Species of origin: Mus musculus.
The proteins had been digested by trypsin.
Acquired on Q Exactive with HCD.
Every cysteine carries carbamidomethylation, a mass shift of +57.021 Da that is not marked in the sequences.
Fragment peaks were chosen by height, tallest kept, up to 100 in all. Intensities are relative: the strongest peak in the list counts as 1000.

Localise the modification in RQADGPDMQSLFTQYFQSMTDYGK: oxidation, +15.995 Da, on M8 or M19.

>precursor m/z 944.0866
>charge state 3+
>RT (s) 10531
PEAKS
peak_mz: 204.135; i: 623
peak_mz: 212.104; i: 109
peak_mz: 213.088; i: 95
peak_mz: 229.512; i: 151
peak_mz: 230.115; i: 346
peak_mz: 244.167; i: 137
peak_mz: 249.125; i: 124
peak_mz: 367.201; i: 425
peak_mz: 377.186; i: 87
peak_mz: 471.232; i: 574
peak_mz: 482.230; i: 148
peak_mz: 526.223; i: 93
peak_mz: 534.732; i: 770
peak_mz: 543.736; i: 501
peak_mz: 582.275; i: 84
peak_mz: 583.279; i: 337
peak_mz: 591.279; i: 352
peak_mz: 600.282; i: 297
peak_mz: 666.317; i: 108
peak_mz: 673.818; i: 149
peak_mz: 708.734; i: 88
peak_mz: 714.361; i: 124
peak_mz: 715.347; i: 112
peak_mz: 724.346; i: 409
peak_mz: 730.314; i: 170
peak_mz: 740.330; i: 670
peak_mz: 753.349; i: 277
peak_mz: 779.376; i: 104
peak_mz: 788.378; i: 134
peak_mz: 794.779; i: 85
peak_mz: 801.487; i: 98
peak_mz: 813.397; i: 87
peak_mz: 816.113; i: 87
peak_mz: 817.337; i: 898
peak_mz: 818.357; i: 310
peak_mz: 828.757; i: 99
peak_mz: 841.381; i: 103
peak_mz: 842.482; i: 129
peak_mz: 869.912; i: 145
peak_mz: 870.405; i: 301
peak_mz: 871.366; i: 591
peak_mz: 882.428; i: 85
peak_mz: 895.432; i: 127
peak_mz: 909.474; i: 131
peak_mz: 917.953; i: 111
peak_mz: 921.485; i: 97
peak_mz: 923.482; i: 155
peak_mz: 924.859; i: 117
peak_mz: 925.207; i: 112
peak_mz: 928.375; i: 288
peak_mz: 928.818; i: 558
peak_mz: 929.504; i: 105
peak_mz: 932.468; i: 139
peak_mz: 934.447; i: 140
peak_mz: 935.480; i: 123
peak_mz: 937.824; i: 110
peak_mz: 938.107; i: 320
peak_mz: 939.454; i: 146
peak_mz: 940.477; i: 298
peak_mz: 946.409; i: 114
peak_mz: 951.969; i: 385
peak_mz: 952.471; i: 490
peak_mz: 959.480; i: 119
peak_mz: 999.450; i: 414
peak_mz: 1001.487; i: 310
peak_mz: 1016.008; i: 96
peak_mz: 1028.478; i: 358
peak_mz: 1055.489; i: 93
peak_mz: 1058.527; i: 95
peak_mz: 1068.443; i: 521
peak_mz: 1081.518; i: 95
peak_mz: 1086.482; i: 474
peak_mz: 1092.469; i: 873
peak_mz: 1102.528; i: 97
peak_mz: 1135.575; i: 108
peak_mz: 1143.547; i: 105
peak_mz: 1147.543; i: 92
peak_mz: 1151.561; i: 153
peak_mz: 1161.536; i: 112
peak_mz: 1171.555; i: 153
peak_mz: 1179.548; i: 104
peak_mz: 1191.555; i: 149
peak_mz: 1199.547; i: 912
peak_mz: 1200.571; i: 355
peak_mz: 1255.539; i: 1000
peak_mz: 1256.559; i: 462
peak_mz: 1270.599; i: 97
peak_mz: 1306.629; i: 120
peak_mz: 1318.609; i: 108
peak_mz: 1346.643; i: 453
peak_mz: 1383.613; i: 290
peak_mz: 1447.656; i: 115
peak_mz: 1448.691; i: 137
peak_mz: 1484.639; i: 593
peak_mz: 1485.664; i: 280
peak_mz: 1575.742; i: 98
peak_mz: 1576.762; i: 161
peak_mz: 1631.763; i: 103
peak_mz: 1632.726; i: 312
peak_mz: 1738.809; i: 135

Supporting ion data: y7 at 817.337, b11 at 1199.547 and y10 at 1255.539. Fit: M19, not M8. The modification is on M19: RQADGPDMQSLFTQYFQSM[+15.9949]TDYGK.

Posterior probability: 99%
Ions assigned: 204.14 is y2, 212.10 is internal TQ-H2O, 213.09 is internal PD, 230.12 is internal TQ, 249.13 is internal FT, 367.20 is y3, 377.19 is internal FTQ, 471.23 is b4, 482.23 is y4, 534.73 is b10-H2O^2, 543.74 is b10^2, 583.28 is y5, 591.28 is b11-H2O^2, 600.28 is b11^2, 666.32 is y6-CH4SO, 673.82 is b12^2, 715.35 is b13-H2O^2, 724.35 is b13^2, 730.31 is y6, 740.33 is b7, 753.35 is y7-CH4SO, 779.38 is b14-H2O^2, 788.38 is b14^2, 817.34 is y7, 869.91 is b15^2, 870.41 is b15^2+i, 871.37 is b8, 928.38 is y8-NH3, 934.45 is b16-H2O^2, 938.11 is prec-H2O^3, 999.45 is b9, 1028.48 is y9-CH4SO, 1068.44 is b10-H2O, 1086.48 is b10, 1092.47 is y9, 1171.56 is a11, 1199.55 is b11, 1255.54 is y10, 1346.64 is b12, 1383.61 is y11, 1447.66 is b13, 1484.64 is y12, 1575.74 is b14, 1738.81 is b15